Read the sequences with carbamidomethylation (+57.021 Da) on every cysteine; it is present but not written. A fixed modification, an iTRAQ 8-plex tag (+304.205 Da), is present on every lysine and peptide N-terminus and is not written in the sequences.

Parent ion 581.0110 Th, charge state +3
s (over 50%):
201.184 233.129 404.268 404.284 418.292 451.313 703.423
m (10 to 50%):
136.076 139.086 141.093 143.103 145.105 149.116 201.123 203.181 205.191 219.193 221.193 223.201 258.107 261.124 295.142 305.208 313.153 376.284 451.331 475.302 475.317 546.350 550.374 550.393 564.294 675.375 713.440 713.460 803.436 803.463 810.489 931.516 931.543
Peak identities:
y(1): 451.313
b(4): 703.423
b(1): 404.284
b(2): 475.317
Imm-Y: 136.076
b(6): 931.543
y(2): 550.393
a(1): 376.284
y(4): 810.489
y(3): 713.440
Suggested sequence: VALDLDPYVK
Est. probability: 99%
Not ruled out: nothing close
Modified residues: only the fixed ones | Calculated monoisotopic mass: 1740.0283 Da | Precursor mass error: -9.8 ppm | Measured neutral mass: 1740.011 Da

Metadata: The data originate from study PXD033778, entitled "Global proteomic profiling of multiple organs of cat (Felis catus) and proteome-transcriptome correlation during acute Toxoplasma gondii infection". The sample comes from Felis catus. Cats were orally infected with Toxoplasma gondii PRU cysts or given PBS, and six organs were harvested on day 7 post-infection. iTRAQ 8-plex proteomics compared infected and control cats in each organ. Conditions of this sample: time: 7 days post-infection. The peptides result from digestion with trypsin. Note that the instrument was TripleTOF 5600.